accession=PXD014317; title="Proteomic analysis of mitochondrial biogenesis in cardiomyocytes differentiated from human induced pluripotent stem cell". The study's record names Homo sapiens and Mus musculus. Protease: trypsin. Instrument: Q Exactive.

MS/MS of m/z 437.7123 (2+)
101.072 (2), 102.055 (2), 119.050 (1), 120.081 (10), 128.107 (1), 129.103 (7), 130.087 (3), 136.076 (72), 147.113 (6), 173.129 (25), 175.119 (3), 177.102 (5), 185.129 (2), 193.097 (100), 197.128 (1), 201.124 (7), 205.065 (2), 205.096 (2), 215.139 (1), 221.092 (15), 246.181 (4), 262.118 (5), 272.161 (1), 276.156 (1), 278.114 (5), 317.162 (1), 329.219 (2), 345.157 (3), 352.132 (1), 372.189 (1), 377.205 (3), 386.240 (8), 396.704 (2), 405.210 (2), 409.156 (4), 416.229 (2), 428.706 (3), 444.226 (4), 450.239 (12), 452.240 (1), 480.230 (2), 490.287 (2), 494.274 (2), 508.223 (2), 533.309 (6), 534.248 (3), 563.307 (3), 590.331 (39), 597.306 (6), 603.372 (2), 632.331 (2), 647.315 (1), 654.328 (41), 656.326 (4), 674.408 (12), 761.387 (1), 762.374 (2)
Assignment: GYGFGM[Oxidation]VK
Probability correct: 99%
Calculated monoisotopic mass: 873.4055 Da
Cleavages seen: 5 of 7
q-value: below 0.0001
Measured neutral mass: 873.410 Da
Assignments:
imm F	120.081
y1-H2O	129.103
y1-NH3	130.087
imm Y	136.076
y1	147.113
internal GF-CO	177.102
a2	193.097
internal GM[Oxidation]	205.065
internal GF	205.096
b2	221.092
y2	246.181
internal GFG	262.118
b3	278.114
y3-CH4SO	329.219
internal FGM[Oxidation]	352.132
y4-CH4SO	386.240
internal GFGM[Oxidation]	409.156
prec-H2O(2+)	428.706
y4	450.239
y5-CH4SO	533.309
y6-CH4SO	590.331
y5	597.306
y6	654.328